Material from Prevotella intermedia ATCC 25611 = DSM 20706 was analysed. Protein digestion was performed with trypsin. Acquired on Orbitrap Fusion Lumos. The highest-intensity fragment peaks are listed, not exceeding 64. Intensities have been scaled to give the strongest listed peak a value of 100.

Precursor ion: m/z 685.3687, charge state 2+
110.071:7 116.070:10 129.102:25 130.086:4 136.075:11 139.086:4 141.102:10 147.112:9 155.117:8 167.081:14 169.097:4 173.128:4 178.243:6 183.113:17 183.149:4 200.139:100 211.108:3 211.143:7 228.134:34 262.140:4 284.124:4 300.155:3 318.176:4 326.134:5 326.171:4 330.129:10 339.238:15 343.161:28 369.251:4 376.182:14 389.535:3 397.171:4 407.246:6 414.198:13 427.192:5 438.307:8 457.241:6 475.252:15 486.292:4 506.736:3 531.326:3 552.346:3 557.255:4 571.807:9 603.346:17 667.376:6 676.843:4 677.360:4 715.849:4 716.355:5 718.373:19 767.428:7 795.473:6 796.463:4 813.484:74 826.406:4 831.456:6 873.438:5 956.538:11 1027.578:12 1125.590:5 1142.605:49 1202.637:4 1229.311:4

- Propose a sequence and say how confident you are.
  NIDAE[Methyl]PIKVNDK
Probability: 90%
Also possible: n/a

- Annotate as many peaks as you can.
  y1 +K = 147.112, y2 +D = 262.140, y3 +N = 376.182, y4 +V = 475.252, y5 +K = 603.346, y7 +PI = 813.484, y7^2 = 407.246, y8 +E[Methyl] = 956.538, y9 +A = 1027.578, y10 +D = 1142.605, y10^2 = 571.807, b2 +NI = 228.134, b3 +D = 343.161, b4 +A = 414.198, b5 +E[Methyl] = 557.255, y1-18 = 129.102, y1-17 = 130.086, y4-18 = 457.241, y7-18 = 795.473, y7-17 = 796.463, b2-17 = 211.108, b3-17 = 326.134, b4-17 = 397.171, a2 = 200.139, int PI-28 = 183.149, int PI = 211.143, int IDA = 300.155, int DAE[Methyl] = 330.129, int PIK = 339.238, int PIKV = 438.307, int PIKVN = 552.346, int PIKVND = 667.376

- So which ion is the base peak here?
  m/z 200.139 corresponds to a2, i.e. the first 2 residues (NI), charge 1+, minus CO.

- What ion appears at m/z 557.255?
  The peak at m/z 557.255 is b5: the first 5 residues (NIDAE), charge 1+.

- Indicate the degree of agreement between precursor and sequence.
  Since the calculated m/z is 685.3697, the error works out to -1.5 ppm.

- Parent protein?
  Band 7 protein (CLI71_06175, A0A2A6EFW7), residues 111 to 122 (shared; other genes: 7).